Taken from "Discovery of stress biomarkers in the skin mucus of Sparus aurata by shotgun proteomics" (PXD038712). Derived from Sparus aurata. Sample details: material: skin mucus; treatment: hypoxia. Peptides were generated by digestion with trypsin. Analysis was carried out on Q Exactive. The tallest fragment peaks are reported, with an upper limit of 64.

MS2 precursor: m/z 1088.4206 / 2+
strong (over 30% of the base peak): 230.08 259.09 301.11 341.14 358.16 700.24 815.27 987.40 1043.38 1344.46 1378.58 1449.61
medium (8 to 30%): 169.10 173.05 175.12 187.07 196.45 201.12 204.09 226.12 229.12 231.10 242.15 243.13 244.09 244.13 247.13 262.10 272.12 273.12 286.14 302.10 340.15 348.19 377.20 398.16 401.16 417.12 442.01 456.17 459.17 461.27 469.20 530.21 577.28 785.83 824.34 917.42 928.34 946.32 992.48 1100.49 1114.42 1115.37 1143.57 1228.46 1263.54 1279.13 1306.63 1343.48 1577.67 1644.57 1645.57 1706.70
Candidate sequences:
* DGGAPAGDDEDDLDADDLDGVE (0.90)
PTMs: none
Calculated mass: 2174.8247 Da
Precursor error: +0.9 ppm
Bonds covered: 10 of 21
From protein: Protein disulfide-isomerase (P4HB, A0A671TLY7)
Position in protein: 474-495
Termini: one end was not made by the enzyme
Ion assignments: 247.13 y2 +VE, 173.05 b2 +DG, 230.08 b3 +G, 301.11 b4 +A, 398.16 b5 +P, 469.20 b6 +A, 1115.37 b12, 1228.46 b13 +L, 1343.48 b14 +D, 1644.57 b17 +ADD, 229.12 y2-H2O, 286.14 y3-H2O, 401.16 y4-H2O, 273.12 a4, 226.12 int GAP, 244.09 int AGD, 272.12 int DGV, 302.10 int DAD, 341.14 int PAGD, 417.12 int GDDE, 456.17 int PAGDD, 459.17 int DDLD, 1645.57 b17 isotope